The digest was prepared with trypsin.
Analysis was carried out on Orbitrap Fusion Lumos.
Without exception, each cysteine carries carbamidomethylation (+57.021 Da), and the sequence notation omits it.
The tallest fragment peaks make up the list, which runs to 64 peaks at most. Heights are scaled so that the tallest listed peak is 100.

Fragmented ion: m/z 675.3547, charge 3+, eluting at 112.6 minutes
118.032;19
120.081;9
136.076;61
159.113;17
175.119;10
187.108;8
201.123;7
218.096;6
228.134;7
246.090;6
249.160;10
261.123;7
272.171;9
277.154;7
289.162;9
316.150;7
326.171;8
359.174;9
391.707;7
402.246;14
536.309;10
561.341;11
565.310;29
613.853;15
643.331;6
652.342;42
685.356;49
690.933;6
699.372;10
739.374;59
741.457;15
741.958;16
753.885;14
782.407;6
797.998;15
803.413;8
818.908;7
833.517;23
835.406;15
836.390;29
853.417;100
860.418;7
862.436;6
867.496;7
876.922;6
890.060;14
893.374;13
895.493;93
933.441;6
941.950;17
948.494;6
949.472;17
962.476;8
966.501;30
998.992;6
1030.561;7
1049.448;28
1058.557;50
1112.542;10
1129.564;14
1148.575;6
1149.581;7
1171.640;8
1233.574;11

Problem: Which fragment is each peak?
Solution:
y_7+	853.42
b_8+	895.49
immonium Y	136.08
y_6+	739.37
b_9+	1058.56
b_6+	685.36
y_5+	652.34
y_8+	966.50
y_7-NH3+	836.39
y_4+	565.31
y_8-NH3+	949.47
y_7-H2O+	835.41
y_3+	402.25
y_9+	1129.56
internal IY-CO	249.16
internal PDLPIY	699.37
y_1+	175.12
y_9-NH3+	1112.54
internal PDLPI	536.31
y_2+	289.16
internal PDL	326.17
b_10+	1171.64
internal LN	228.13
a_9+	1030.56
internal IY	277.15
b_2+	261.12
a_8+	867.50
b_7+	782.41
y_8-H2O+	948.49

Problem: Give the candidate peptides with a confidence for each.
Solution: YPVPDLPIYLNSSYLNR
Reliability: 99%

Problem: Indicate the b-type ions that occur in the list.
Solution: b2, b6, b7, b8, b9 and b10.

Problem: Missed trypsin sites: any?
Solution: There are none.